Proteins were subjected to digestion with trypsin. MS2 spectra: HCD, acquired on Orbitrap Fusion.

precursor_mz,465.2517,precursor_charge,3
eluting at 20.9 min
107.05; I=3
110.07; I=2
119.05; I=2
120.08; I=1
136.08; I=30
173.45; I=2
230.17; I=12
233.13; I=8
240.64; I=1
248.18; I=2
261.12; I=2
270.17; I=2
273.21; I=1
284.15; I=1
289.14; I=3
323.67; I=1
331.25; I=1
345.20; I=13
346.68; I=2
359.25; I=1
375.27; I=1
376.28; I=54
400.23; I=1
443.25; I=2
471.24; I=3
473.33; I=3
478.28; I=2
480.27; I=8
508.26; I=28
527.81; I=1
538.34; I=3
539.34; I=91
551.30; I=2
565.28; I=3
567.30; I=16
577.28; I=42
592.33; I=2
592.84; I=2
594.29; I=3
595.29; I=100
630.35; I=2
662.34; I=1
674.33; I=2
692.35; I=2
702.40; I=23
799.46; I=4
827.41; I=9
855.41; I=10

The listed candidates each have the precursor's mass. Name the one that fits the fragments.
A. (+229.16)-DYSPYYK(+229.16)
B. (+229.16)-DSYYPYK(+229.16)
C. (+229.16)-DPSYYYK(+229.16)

Pick A, (+229.16)-DYSPYYK(+229.16). Count of matched b and y ions: 11 for A, 8 for B and 7 for C.

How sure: 99%
Identified fragments:
- y1, 376.28
- y2, 539.34
- y2(2+), 270.17
- y3, 702.40
- y4, 799.46
- y4(2+), 400.23
- b1, 345.20
- b2, 508.26
- b3, 595.29
- b4, 692.35
- b5, 855.41
- y1-17, 359.25
- b3-18, 577.28
- b4-18, 674.33
- a2, 480.27
- a3, 567.30
- a5, 827.41
- internal PY-28, 233.13
- internal PY, 261.12
- Y immonium, 136.08
- cleaved tag, 230.17